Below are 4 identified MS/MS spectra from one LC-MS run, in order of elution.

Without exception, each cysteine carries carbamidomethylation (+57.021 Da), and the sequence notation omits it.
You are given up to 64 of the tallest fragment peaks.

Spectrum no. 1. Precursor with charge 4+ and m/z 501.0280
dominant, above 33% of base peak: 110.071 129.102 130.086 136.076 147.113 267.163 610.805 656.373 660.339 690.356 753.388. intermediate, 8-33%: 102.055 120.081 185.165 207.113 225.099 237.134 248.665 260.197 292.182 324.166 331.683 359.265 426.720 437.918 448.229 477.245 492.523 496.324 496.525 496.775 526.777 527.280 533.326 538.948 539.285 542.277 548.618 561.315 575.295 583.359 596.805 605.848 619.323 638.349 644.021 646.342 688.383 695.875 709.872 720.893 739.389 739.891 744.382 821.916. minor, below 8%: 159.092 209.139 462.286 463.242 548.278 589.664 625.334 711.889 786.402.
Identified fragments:
147.113: y(1) +K
260.197: y(2) +I
359.265: y(3) +V
496.324: y(4) +H
248.665: y(4)²⁺
583.359: y(5) +S
292.182: y(5)²⁺
605.848: y(11)²⁺
656.373: y(12)²⁺ +T
437.918: y(12)³⁺
720.893: y(13)²⁺ +E
589.664: y(16)³⁺ +RGL
644.021: y(17)³⁺ +Y
448.229: b(4)
561.315: b(5) +L
690.356: b(6) +E
610.805: b(11)²⁺
660.339: b(12)²⁺ +V
709.872: b(13)²⁺ +V
753.388: b(14)²⁺ +S
821.916: b(15)²⁺ +H
548.278: b(15)³⁺
129.102: y(1)-H2O
130.086: y(1)-NH3
711.889: y(13)-H2O²⁺
744.382: b(14)-H2O²⁺
207.113: a(2)
496.525: prec-H2O⁴⁺
496.775: prec-NH3⁴⁺
209.139: int. HV-CO
225.099: int. SH
237.134: int. HV
324.166: int. VSH
102.055: imm. E
110.071: imm. H
136.076: imm. Y
Leading candidate: AYRGLETGSREVVSHVIK (99%)
Organism: Homo sapiens

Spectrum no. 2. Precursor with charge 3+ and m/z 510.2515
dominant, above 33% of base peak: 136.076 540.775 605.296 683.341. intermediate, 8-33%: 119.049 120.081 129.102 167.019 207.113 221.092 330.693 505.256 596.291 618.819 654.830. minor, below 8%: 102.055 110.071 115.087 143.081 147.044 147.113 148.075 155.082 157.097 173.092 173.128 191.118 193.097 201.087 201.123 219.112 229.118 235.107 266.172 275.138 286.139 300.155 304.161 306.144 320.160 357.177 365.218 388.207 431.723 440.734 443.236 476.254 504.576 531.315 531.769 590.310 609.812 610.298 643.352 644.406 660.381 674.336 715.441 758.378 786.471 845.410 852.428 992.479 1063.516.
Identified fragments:
304.161: y(2) +RE
660.381: y(5) +SLR
330.693: y(5)²⁺
388.207: y(6)²⁺ +D
431.723: y(7)²⁺ +S
505.256: y(8)²⁺ +F
540.775: y(9)²⁺ +A
605.296: y(10)²⁺ +E
654.830: y(11)²⁺ +V
683.341: y(12)²⁺ +G
221.092: b(2) +YG
320.160: b(3) +V
443.236: y(3)-NH3
643.352: y(5)-NH3
758.378: y(6)-NH3
845.410: y(7)-NH3
992.479: y(8)-NH3
1063.516: y(9)-NH3
531.769: y(9)-H2O²⁺
596.291: y(10)-H2O²⁺
674.336: y(12)-H2O²⁺
193.097: a(2)
504.576: prec-NH3³⁺
129.102: int. GV-CO
157.097: int. GV
173.092: int. EA-CO
173.128: int. SL-CO
191.118: int. AF-CO
201.087: int. EA
201.123: int. SL
207.113: int. FS-CO
219.112: int. AF
229.118: int. VE
235.107: int. FS
286.139: int. GVE
300.155: int. VEA
306.144: int. AFS
357.177: int. GVEA
102.055: imm. E
120.081: imm. F
136.076: imm. Y
Leading candidate: YGVEAFSDSLRRE (99%)
Organism: Homo sapiens

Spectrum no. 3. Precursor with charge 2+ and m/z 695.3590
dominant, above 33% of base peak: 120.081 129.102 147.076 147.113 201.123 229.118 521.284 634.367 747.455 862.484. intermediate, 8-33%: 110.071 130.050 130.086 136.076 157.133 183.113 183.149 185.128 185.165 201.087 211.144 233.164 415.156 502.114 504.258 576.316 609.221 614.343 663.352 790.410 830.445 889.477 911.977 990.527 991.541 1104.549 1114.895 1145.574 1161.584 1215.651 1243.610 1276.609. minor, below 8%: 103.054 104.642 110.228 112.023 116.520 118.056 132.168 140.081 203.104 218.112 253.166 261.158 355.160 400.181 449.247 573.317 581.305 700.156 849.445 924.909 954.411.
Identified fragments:
147.076: y(1) +Q
218.112: y(2) +A
521.284: y(4) +RF
634.367: y(5) +I
747.455: y(6) +L
862.484: y(7) +D
990.527: y(8) +Q
1161.584: y(10) +GN
581.305: y(10)²⁺
1276.609: y(11) +D
229.118: b(2) +LD
400.181: b(4) +GN
130.050: y(1)-NH3
201.087: y(2)-NH3
504.258: y(4)-NH3
201.123: a(2)
415.156: int. DGNQ
120.081: imm. F
Leading candidate: LDGNQDLIRFAQ (99%)
Organism: Homo sapiens

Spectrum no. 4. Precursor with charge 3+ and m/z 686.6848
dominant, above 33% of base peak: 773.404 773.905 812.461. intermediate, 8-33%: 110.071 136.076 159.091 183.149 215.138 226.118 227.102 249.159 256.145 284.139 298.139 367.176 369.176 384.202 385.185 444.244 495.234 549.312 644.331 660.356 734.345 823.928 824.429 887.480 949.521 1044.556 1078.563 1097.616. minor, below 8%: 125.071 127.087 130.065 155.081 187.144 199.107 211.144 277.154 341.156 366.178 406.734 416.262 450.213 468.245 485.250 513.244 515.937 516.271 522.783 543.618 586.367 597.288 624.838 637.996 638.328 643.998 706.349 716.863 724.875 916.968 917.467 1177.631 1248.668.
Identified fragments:
416.262: y(3) +RQL
586.367: y(5) +AV
812.461: y(7) +PE
406.734: y(7)²⁺
949.521: y(8) +H
1078.563: y(9) +E
1177.631: y(10) +V
1248.668: y(11) +A
624.838: y(11)²⁺
660.356: y(12)²⁺ +A
724.875: y(13)²⁺ +E
773.404: y(14)²⁺ +P
823.928: y(15)²⁺ +T
916.968: y(16)²⁺ +W
643.998: y(17)³⁺ +P
226.118: b(3) +AGP
513.244: b(5) +WT
495.234: b(5)-H2O
485.250: a(5)
298.139: int. PEA
366.178: int. VEH
367.176: int. PWT-H2O
369.176: int. PEAA
385.185: int. PWT
468.245: int. PEAAV
597.288: int. PEAAVE
110.071: imm. H
159.091: imm. W
644.331: y(17)³⁺ iso1
773.905: y(14)²⁺ iso1
824.429: y(15)²⁺ iso1
917.467: y(16)²⁺ iso1
Leading candidate: AGPWTPEAAVEHPEAVRQL (99%)
Organism: Homo sapiens

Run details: The sample was sourced from Homo sapiens. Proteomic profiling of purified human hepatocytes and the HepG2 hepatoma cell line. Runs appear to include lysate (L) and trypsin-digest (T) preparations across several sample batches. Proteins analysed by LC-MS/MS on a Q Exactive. Experimental condition: method: Q Exactive, LC-MS/MS. Fragmentation technique: HCD.